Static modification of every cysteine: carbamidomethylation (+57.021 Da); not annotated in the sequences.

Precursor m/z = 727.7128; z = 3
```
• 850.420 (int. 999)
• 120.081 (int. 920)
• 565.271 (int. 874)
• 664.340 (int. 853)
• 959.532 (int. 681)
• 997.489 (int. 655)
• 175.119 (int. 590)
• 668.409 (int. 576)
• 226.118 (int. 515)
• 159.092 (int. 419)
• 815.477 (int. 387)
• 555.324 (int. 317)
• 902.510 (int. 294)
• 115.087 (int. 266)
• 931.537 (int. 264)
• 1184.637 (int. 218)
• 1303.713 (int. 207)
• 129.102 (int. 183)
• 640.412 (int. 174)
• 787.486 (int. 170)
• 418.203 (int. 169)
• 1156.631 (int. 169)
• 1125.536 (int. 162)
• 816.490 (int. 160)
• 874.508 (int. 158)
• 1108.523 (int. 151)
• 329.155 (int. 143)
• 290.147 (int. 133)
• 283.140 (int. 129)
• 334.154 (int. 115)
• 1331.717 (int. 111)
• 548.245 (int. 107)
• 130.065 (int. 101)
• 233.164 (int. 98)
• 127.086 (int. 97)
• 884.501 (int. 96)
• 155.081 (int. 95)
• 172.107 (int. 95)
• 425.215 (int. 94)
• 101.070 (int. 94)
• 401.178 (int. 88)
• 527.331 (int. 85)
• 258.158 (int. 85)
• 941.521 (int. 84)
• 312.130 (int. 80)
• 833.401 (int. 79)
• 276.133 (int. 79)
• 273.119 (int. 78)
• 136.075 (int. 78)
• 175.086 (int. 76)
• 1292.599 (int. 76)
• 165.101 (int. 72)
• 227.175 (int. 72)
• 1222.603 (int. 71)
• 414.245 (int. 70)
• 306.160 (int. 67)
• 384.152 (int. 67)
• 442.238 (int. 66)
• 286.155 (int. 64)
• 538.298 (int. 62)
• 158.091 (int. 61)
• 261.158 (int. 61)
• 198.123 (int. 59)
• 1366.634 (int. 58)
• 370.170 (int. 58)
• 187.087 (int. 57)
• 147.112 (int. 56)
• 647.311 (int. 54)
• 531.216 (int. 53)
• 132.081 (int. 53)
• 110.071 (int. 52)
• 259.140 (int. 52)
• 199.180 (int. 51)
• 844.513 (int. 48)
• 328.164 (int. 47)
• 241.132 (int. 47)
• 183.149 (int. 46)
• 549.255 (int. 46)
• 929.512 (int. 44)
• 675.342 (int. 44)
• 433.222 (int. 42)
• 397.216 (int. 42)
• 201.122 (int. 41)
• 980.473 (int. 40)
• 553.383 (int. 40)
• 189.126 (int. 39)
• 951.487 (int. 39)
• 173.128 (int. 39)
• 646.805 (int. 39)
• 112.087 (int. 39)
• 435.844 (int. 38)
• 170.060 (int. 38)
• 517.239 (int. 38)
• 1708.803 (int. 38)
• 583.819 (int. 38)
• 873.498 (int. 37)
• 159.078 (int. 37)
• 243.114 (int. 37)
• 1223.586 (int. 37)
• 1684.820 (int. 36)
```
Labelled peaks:
- 175.119: y1
- 290.147: y2
- 418.203: y3
- 565.271: y4
- 283.140: y4^2
- 664.340: y5
- 850.420: y6
- 997.489: y7
- 1125.536: y8
- 1222.603: y9
- 1366.634: y11
- 329.155: b3
- 442.238: b4
- 555.324: b5
- 668.409: b6
- 815.477: b7
- 902.510: b8
- 959.532: b9
- 1184.637: b11
- 1331.717: b12
- 158.091: y1-NH3
- 273.119: y2-NH3
- 401.178: y3-NH3
- 548.245: y4-NH3
- 647.311: y5-NH3
- 833.401: y6-NH3
- 980.473: y7-NH3
- 1108.523: y8-NH3
- 312.130: b3-NH3
- 425.215: b4-NH3
- 538.298: b5-NH3
- 884.501: b8-H2O
- 941.521: b9-H2O
- 583.819: b11-H2O^2
- 414.245: a4
- 527.331: a5
- 640.412: a6
- 787.486: a7
- 874.508: a8
- 931.537: a9
- 1303.713: a12
- 127.086: internal GP-CO
- 155.081: internal GP
- 198.123: internal PQ-CO
- 199.180: internal IL-CO
- 226.118: internal PQ
- 227.175: internal IL
- 233.164: internal LF-CO
- 258.158: internal WV-CO
- 261.158: internal LF
- 276.133: internal QF
- 286.155: internal WV
- 306.160: internal FW-CO
- 334.154: internal FW
- 370.170: internal SGPQ
- 433.222: internal FWV
- 101.070: Q immonium
- 112.087: R-NH3 immonium
- 120.081: F immonium
- 159.092: W immonium
Interpretation: DGRILLFSGPQFWVFQDR, near certain, 99%
PTMs: none; Calculated monoisotopic mass: 2180.1167 Da; Matched intensity: 83%; Order not shown by the fragments: D1-R3

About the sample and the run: The sample: run type: standard. MS2 fragmentation method: HCD. The sample consists of synthetic peptides.